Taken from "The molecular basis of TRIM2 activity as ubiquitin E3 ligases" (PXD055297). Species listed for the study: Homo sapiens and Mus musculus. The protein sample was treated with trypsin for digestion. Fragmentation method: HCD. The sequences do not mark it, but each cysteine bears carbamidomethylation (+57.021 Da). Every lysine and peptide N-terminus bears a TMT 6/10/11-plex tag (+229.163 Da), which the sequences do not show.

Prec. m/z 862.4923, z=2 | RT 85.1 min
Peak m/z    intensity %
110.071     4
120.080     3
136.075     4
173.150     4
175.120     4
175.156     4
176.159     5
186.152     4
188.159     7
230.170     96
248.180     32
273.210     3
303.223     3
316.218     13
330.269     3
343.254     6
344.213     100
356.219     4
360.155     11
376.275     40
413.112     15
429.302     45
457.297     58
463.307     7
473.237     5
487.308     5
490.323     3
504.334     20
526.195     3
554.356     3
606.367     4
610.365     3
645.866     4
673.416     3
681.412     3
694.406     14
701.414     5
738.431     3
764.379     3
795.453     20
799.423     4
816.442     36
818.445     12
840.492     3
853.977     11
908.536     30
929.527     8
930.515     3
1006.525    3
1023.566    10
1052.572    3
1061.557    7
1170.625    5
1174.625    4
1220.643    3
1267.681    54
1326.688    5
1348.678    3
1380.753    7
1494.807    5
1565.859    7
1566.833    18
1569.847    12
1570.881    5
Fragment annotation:
376.275: y1 +K
504.334: y2 +Q
694.406: y3 +W[Trp->Kynurenin]
795.453: y4 +T
908.536: y5 +L
1023.566: y6 +D
1170.625: y7 +F
1267.681: y8 +P
1380.753: y9 +L
344.213: b1 +N
457.297: b2 +L
554.356: b3 +P
701.414: b4 +F
816.442: b5 +D
929.527: b6 +L
1220.643: b8 +TW[Trp->Kynurenin]
487.308: y2-NH3
1006.525: y6-NH3
799.423: b5-NH3
316.218: a1
429.302: a2
673.416: a4
853.977: p-NH3++
360.155: internal PFD
473.237: internal LPFD
120.080: imm. F
230.170: tag ion
Interpretation: NLPFDLTW[Trp->Kynurenin]QK
ID confidence: 90%
Mods: oxidation to kynurenine on W8
Molecular formula: C75[13C]8H128N16[15N]2O21
Calculated monoisotopic mass: 1722.9711 Da
Matched intensity: 73%
Bonds covered: 9 of 9
Neutral mass: 1722.970 Da
Order not fixed by the main ion series: none